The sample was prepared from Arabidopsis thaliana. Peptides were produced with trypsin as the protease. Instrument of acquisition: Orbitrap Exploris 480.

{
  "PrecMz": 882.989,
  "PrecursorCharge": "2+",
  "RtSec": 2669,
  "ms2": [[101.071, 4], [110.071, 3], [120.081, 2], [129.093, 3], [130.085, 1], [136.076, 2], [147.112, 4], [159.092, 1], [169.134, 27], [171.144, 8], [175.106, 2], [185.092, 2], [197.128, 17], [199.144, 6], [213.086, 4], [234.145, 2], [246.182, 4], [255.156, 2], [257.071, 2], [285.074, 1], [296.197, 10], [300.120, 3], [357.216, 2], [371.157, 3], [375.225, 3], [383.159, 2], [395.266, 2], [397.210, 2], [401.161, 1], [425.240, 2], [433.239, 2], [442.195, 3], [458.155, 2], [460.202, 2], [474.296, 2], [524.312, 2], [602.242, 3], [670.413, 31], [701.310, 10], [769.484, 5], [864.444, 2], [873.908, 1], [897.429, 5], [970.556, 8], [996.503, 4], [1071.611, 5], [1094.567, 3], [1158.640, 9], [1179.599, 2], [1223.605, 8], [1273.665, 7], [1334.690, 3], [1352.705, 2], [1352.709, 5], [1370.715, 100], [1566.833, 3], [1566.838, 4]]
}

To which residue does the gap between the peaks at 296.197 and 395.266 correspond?
Peak-to-peak difference 99.069; matches valine (V), residue mass 99.068.

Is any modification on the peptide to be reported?
No, none.

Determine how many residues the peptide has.
The peptide is 17 residues long.

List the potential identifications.
VVPVPDSTSNVPVVEVK [near certain]

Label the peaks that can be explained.
y13: 1370.715
y6: 670.413
internal VP-CO: 169.134
internal VP: 197.128
b3: 296.197
y11: 1158.640
y9: 970.556
y12: 1273.665
b2: 199.144
y7: 769.484
y10: 1071.611
internal PD: 213.086
y15: 1566.838
y2: 246.182
b10: 996.503
y1: 147.112
y3: 375.225
internal PDSTSN: 602.242
internal PDS: 300.120
internal PVVE: 425.240
y13-H2O: 1352.705
b9-H2O: 864.444
y4: 474.296
b4: 395.266
internal PD-CO: 185.092
internal PVVEV: 524.312
y3-H2O: 357.216
y1-NH3: 130.085

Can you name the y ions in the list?
y1, y2, y3, y4, y6, y7, y9, y10, y11, y12, y13 and y15.

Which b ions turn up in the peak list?
b2, b3, b4 and b10.

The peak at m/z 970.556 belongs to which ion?
The peak at m/z 970.556 is the ion y9, which here means the last 9 residues (SNVPVVEVK), charge 1+.